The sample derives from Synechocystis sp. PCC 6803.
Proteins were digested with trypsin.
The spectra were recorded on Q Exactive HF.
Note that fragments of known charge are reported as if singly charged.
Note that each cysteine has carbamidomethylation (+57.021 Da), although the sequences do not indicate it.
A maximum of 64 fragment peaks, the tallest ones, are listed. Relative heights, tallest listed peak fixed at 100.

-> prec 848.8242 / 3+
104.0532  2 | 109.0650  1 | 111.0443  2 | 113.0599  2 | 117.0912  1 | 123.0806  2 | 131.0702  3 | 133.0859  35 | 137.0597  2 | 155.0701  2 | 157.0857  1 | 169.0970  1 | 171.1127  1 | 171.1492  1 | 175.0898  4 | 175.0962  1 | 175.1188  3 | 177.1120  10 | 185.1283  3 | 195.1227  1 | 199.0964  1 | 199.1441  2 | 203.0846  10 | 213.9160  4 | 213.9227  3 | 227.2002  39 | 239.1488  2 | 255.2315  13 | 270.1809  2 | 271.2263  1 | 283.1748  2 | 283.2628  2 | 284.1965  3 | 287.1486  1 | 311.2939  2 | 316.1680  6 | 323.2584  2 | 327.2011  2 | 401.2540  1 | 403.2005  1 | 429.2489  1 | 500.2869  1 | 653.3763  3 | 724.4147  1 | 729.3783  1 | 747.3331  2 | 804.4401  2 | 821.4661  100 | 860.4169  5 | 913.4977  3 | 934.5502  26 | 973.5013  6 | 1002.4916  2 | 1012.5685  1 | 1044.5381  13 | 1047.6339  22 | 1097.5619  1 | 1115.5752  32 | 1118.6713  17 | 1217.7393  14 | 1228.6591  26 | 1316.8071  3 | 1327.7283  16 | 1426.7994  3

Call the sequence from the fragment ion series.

Precursor m/z 848.8242 at 3+ works out to 2543.451 Da neutral mass.

y ions: C-terminus first, starting mass water plus a proton (19.018):
y1 175.1188: +156.1010 = R
y? 653.3763: +478.2575 = a gap, not read here
y? 724.4147: +71.0384 = A
y? 821.4661: +97.0514 = P
y? 934.5502: +113.0841 = L/I
y? 1047.6339: +113.0837 = L/I
y? 1118.6713: +71.0374 = A
y? 1217.7393: +99.0680 = V
y? 1316.8071: +99.0678 = V
Intact peptide (MH+) less the final y ion: 1227.65 = a gap, not read here

b series read N-terminus first; origin at a proton (1.007):
b2 203.0846: +202.0773 = a gap (could be A + M, or D + S, or T + T, in either order)
b3 316.1680: +113.0834 = L/I
b4 403.2005: +87.0325 = S
b? 747.3331: +344.1326 = a gap, not read here
b? 860.4169: +113.0838 = L/I
b? 973.5013: +113.0844 = L/I
b? 1044.5381: +71.0368 = A
b? 1115.5752: +71.0371 = A
b? 1228.6591: +113.0839 = L/I
b? 1327.7283: +99.0692 = V
b? 1426.7994: +99.0711 = V

These steps get as far as <gap 202.0773>LS<gap 344.1326>LLAALVVALLPA<gap 478.2575>R, leaving the gaps open. Each L may be isoleucine.

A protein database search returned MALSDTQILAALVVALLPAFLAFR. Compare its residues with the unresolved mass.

MA accounts for the 202.0773 gap (calc. 202.078).
DTQ accounts for the 344.1326 gap (calc. 344.133).
FLAF accounts for the 478.2575 gap (calc. 478.258).
Calculated mass 2543.455 Da; observed 2543.451 Da.

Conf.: near certain
Peak annotations: 104.0532 imm M | 169.0970 internal PA | 171.1127 internal VA | 171.1492 internal VV-CO | 175.0898 a2 | 175.1188 y1 | 185.1283 internal AL | 199.1441 internal VV | 203.0846 b2 | 270.1809 internal VVA | 284.1965 internal ALV | 316.1680 b3 | 403.2005 b4 | 429.2489 internal LPAF | 500.2869 internal PAFLA | 653.3763 y5 | 724.4147 y6 | 747.3331 b7 | 804.4401 y7-NH3 | 821.4661 y7 | 860.4169 b8 | 934.5502 y8 | 973.5013 b9 | 1044.5381 b10 | 1047.6339 y9 | 1097.5619 b11-H2O | 1115.5752 b11 | 1118.6713 y10 | 1217.7393 y11 | 1228.6591 b12 | 1316.8071 y12 | 1327.7283 b13 | 1426.7994 b14